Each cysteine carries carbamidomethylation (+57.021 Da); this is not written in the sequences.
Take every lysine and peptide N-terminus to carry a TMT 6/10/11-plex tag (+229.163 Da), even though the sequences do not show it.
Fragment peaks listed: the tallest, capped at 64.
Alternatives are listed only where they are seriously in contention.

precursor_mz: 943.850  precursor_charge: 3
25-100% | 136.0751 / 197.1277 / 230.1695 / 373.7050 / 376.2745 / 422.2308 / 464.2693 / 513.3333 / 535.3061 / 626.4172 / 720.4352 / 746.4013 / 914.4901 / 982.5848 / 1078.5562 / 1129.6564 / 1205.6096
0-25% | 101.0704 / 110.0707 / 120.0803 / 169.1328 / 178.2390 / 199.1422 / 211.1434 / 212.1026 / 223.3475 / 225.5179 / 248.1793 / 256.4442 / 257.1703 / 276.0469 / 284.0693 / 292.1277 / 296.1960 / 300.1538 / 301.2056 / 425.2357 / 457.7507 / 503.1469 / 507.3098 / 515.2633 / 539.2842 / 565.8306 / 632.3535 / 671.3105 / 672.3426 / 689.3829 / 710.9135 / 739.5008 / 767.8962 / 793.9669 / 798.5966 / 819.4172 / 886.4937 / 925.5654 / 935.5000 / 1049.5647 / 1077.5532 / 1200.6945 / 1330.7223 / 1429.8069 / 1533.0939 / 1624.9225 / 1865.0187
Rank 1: AYAPGGPAYQPVVEAFGADILHK - confident
Mods: only the fixed ones; Molecular formula: C127[13C]8H203N29[15N]2O35; Theoretical neutral mass: 2828.5267 Da; Matched intensity: 71%; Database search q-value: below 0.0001
Peaks accounted for: 376.2745 = y1 | 513.3333 = y2 | 257.1703 = y2++ | 626.4172 = y3 | 739.5008 = y4 | 925.5654 = y6 | 982.5848 = y7 | 1129.6564 = y8 | 1200.6945 = y9 | 1624.9225 = y13 | 301.2056 = b1 | 464.2693 = b2 | 535.3061 = b3 | 632.3535 = b4 | 689.3829 = b5 | 746.4013 = b6 | 914.4901 = b8 | 1077.5532 = b9 | 1205.6096 = b10 | 507.3098 = a3 | 886.4937 = a8 | 1049.5647 = a9 | 169.1328 = internal-PV-CO | 197.1277 = internal-PV | 199.1422 = internal-VV | 212.1026 = internal-PGG | 292.1277 = internal-YQ | 296.1960 = internal-PVV | 300.1538 = internal-VEA | 425.2357 = internal-PVVE | 101.0704 = Q immonium | 110.0707 = H immonium | 120.0803 = F immonium | 136.0751 = Y immonium | 230.1695 = tag ion

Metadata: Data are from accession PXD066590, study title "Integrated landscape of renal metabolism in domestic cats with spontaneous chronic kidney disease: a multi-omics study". Organism: Felis catus. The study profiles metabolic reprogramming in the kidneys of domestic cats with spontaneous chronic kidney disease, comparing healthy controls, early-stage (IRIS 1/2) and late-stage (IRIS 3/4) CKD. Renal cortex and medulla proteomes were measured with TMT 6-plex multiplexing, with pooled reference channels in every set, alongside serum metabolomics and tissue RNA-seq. Sample details: material: kidney cortex. Proteins were proteolysed with trypsin. MS/MS acquired on Orbitrap Fusion Lumos.